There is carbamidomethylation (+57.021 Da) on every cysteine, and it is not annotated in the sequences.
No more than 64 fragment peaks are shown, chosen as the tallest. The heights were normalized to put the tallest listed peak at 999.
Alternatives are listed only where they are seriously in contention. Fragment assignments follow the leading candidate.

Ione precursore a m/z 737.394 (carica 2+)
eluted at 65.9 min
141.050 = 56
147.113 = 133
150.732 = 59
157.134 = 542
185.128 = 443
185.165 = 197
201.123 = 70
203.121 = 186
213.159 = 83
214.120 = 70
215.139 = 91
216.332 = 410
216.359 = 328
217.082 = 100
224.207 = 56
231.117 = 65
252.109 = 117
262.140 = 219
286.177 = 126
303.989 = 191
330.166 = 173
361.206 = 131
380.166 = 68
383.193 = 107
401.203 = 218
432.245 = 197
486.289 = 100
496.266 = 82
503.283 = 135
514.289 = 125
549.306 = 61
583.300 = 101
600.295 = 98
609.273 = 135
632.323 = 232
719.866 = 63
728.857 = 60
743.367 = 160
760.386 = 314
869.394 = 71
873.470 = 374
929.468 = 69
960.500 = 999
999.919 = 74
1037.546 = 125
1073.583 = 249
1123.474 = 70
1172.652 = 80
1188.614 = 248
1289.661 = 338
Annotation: {"y1": 147.11, "y2": 262.14, "y3": 361.21, "y4": 432.25, "y5": 503.28, "y6": 632.32, "y7": 760.39, "y8": 873.47, "y9": 960.50, "y10": 1073.58, "y11": 1188.61, "y12": 1289.66, "b2": 185.13, "b3": 286.18, "b4": 401.20, "b5": 514.29, "b4-H2O": 383.19, "a2": 157.13, "a5": 486.29, "int. LS": 201.12, "int. LT": 215.14, "int. TD": 217.08, "int. LTD": 330.17}
Putative IDs:
1. ALTDLSLQEAAVDK, 99%
Intensity explained: 64%
Bond coverage: 12 of 13
Protein: Ermin (ERMN, Q3ZBR9)
Position in protein: 92-105
Precursor neutral mass: 1472.773 Da
Residues the ladder does not order: A1-L2

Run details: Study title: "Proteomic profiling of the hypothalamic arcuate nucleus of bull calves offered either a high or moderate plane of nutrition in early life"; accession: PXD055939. This sample is of Bos taurus origin. enzyme=trypsin. MS instrument: Q Exactive HF | fragmentation: HCD.